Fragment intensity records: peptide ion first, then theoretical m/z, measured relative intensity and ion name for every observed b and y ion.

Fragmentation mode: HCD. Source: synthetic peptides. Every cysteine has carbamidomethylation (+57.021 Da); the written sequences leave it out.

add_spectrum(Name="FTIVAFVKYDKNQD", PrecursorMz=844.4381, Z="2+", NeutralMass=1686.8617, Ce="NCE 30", mz_array=np.array([249.123, 262.103, 362.207, 376.146, 461.276, 504.241, 532.313, 614.304, 619.268, 663.838, 679.381, 720.380, 782.332, 910.427, 1009.495, 1156.563, 1184.635, 1227.600, 1326.669]), intensity_array=np.array([100, 24, 54, 28, 36, 26, 26, 22, 30, 30, 20, 22, 42, 72, 54, 62, 18, 90, 40]), label=["b(2)+", "y(2)+", "b(3)+", "y(3)+", "b(4)+", "y(4)+", "b(5)+", "y(10)++", "y(5)+", "y(11)++", "b(6)+", "y(12)++", "y(6)+", "y(7)+", "y(8)+", "y(9)+", "b(10)+", "y(10)+", "y(11)+"])

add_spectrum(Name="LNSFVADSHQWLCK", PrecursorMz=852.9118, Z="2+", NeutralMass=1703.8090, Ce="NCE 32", mz_array=np.array([147.113, 228.134, 307.143, 315.166, 420.228, 606.307, 734.365, 739.348, 796.370, 871.424, 958.456, 1073.483, 1099.517, 1144.520, 1243.589, 1390.657]), intensity_array=np.array([23, 72, 62, 45, 14, 23, 23, 39, 19, 13, 55, 60, 14, 100, 47, 15]), label=["y(1)+", "b(2)+", "y(2)+", "b(3)+", "y(3)+", "y(4)+", "y(5)+", "y(12)++", "y(13)++", "y(6)+", "y(7)+", "y(8)+", "b(10)+", "y(9)+", "y(10)+", "y(11)+"])

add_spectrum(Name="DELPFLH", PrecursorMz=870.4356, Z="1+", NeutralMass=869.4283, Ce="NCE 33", mz_array=np.array([156.077, 245.077, 269.161, 358.161, 416.229, 455.214, 513.282, 602.282, 626.366]), intensity_array=np.array([97, 44, 65, 31, 14, 20, 100, 11, 14]), label=["y(1)+", "b(2)+", "y(2)+", "b(3)+", "y(3)+", "b(4)+", "y(4)+", "b(5)+", "y(5)+"])

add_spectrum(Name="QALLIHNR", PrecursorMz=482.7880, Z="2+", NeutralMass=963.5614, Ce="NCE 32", mz_array=np.array([175.119, 200.103, 270.156, 289.162, 313.187, 326.698, 383.240, 418.759, 426.221, 539.305, 652.389, 765.473, 836.510]), intensity_array=np.array([31, 26, 12, 20, 27, 11, 10, 5, 96, 100, 73, 74, 14]), label=["y(1)+", "b(2)+", "y(4)++", "y(2)+", "b(3)+", "y(5)++", "y(6)++", "y(7)++", "y(3)+", "y(4)+", "y(5)+", "y(6)+", "y(7)+"])

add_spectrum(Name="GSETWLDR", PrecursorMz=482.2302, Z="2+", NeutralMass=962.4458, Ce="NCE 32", mz_array=np.array([145.061, 175.119, 274.103, 290.146, 295.158, 345.682, 375.151, 403.230, 589.309, 690.357, 819.400]), intensity_array=np.array([15, 51, 2, 29, 3, 2, 3, 62, 85, 100, 29]), label=["b(2)+", "y(1)+", "b(3)+", "y(2)+", "y(4)++", "y(5)++", "b(4)+", "y(3)+", "y(4)+", "y(5)+", "y(6)+"])

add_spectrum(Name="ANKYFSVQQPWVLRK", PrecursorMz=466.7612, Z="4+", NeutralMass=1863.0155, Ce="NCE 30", mz_array=np.array([147.113, 186.087, 258.187, 303.214, 314.182, 351.227, 385.233, 399.753, 405.711, 416.298, 463.782, 469.740, 477.246, 515.366, 527.811, 533.769, 560.319, 577.346, 598.333, 620.862, 624.314, 694.396, 701.446, 711.346, 775.928, 798.498, 810.414, 926.557, 938.473, 1054.616]), intensity_array=np.array([11, 5, 2, 8, 8, 3, 1, 62, 1, 30, 3, 1, 14, 42, 16, 1, 5, 13, 4, 16, 8, 3, 22, 15, 4, 100, 4, 11, 1, 3]), label=["y(1)+", "b(2)+", "y(4)++", "y(2)+", "b(3)+", "y(5)++", "y(9)+++", "y(6)++", "b(7)++", "y(3)+", "y(7)++", "b(8)++", "b(4)+", "y(4)+", "y(8)++", "b(9)++", "y(13)+++", "y(9)++", "y(14)+++", "y(10)++", "b(5)+", "y(11)++", "y(5)+", "b(6)+", "y(12)++", "y(6)+", "b(7)+", "y(7)+", "b(8)+", "y(8)+"])

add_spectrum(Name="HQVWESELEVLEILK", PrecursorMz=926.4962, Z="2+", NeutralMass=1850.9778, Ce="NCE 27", mz_array=np.array([147.113, 260.197, 266.125, 365.193, 373.281, 502.324, 505.241, 551.273, 569.762, 615.408, 619.296, 675.838, 680.315, 714.476, 740.359, 744.403, 767.347, 796.901, 843.519, 857.967, 896.390, 956.603, 1009.474, 1085.645, 1138.516, 1172.677, 1237.585, 1301.720, 1350.669, 1479.711, 1487.799, 1586.868, 1592.796, 1705.880, 1714.926]), intensity_array=np.array([10, 20, 100, 51, 13, 15, 4, 13, 21, 12, 37, 29, 22, 10, 25, 1, 4, 7, 9, 14, 9, 8, 10, 8, 20, 32, 21, 27, 12, 24, 69, 81, 13, 6, 10]), label=["y(1)+", "y(2)+", "b(2)+", "b(3)+", "y(3)+", "y(4)+", "b(8)++", "b(4)+", "b(9)++", "y(5)+", "b(10)++", "b(11)++", "b(5)+", "y(6)+", "b(12)++", "y(12)++", "b(6)+", "b(13)++", "y(7)+", "y(14)++", "b(7)+", "y(8)+", "b(8)+", "y(9)+", "b(9)+", "y(10)+", "b(10)+", "y(11)+", "b(11)+", "b(12)+", "y(12)+", "y(13)+", "b(13)+", "b(14)+", "y(14)+"])

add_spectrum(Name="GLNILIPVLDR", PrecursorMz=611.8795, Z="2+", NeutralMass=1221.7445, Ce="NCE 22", mz_array=np.array([171.113, 285.156, 290.146, 398.240, 511.324, 526.827, 599.351, 624.408, 712.435, 825.519, 938.603, 1052.646]), intensity_array=np.array([3, 29, 2, 30, 32, 6, 100, 31, 54, 60, 9, 3]), label=["b(2)+", "b(3)+", "y(2)+", "b(4)+", "b(5)+", "y(9)++", "y(5)+", "b(6)+", "y(6)+", "y(7)+", "y(8)+", "y(9)+"])

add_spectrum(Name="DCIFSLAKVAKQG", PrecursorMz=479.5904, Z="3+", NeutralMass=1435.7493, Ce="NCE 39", mz_array=np.array([204.098, 276.065, 315.700, 332.193, 351.219, 389.149, 403.230, 407.761, 451.277, 502.298, 524.811, 581.353, 630.393, 701.430, 814.515, 901.547, 1048.615]), intensity_array=np.array([36, 100, 8, 32, 8, 6, 30, 12, 26, 26, 22, 4, 30, 34, 12, 24, 6]), label=["y(2)+", "b(2)+", "y(6)++", "y(3)+", "y(7)++", "b(3)+", "y(4)+", "y(8)++", "y(9)++", "y(5)+", "y(10)++", "y(11)++", "y(6)+", "y(7)+", "y(8)+", "y(9)+", "y(10)+"])